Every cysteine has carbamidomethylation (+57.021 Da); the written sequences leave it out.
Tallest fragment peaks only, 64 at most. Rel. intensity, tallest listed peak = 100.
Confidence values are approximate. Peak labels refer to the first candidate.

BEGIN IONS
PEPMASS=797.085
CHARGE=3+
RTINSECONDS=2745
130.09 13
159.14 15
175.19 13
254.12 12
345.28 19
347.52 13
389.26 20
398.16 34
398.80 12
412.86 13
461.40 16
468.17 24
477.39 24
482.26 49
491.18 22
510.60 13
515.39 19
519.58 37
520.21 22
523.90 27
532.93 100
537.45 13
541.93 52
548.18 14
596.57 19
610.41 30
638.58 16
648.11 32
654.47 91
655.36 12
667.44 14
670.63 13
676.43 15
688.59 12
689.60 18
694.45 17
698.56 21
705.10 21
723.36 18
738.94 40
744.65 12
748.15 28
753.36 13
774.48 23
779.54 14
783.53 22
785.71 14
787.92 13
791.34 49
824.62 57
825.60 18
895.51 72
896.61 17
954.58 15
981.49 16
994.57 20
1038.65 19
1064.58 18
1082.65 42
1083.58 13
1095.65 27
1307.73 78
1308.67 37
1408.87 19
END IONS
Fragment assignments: 159.14 -> W immonium | 175.19 -> y1 | 345.28 -> y3 | 398.16 -> b7 2+ | 412.86 -> y7 2+ | 482.26 -> y4 | 491.18 -> b8 2+ | 541.93 -> b9 2+ | 610.41 -> y5 | 648.11 -> b11 2+ | 654.47 -> y12 2+ | 676.43 -> b6-H2O or b18-H2O 3+ | 688.59 -> y18 3+ | 689.60 -> b12-H2O 2+ | 694.45 -> b6 | 698.56 -> b12 2+ | 705.10 -> y13 2+ | 723.36 -> y6 | 748.15 -> b13 2+ | 774.48 -> b14-H2O 2+ | 783.53 -> b14 2+ | 791.34 -> parent-H2O 3+ | 824.62 -> y7 | 825.60 -> y7 isotope | 895.51 -> y8 | 896.61 -> y8 isotope | 954.58 -> b17 2+ | 981.49 -> b8 | 994.57 -> y9 | 1064.58 -> b9-H2O | 1082.65 -> b9 | 1083.58 -> b9 isotope | 1095.65 -> y10 | 1307.73 -> y12 | 1308.67 -> y12 isotope | 1408.87 -> y13
Likeliest peptide: LRGETHTWTPDTVATLQHAVR 99%
Share of listed intensity explained: 65% | Bond coverage: 14 of 20 | Observed mass: 2388.233 Da | Order taken from the database: L1-G3, E4-H6, P10-D11, A19-V20

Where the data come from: In terms of species, the sample is from Methylorubrum extorquens PA1. Conditions of this sample: strain: PA1; material: bacterial cells. Enzymatic digestion was performed using trypsin. Acquisition: HCD on Orbitrap Fusion. Low-resolution MS/MS; allow 0.5 m/z on fragment masses.